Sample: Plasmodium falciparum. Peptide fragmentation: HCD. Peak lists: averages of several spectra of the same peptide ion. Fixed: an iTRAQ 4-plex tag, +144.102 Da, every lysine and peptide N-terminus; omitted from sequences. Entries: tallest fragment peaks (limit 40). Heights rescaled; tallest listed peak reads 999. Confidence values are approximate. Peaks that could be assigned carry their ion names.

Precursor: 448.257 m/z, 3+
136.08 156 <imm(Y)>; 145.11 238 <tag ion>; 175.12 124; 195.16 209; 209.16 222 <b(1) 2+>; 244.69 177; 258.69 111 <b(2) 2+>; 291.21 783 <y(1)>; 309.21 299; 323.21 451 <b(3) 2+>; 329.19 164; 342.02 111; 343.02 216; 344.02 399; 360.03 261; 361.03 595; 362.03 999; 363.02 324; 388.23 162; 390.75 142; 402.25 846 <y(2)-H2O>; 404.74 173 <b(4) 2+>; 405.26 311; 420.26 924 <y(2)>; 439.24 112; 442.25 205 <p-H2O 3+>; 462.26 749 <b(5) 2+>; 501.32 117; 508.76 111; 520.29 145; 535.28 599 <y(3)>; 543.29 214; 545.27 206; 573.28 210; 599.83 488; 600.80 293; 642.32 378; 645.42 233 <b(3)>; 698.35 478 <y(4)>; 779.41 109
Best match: KVEYDEK
Confidence: 0.99
Modifications: only the fixed ones; Molecular formula: C52[13C]9H99N12[15N]3O18; Explained intensity: 47%; Residues whose order the peaks leave open: none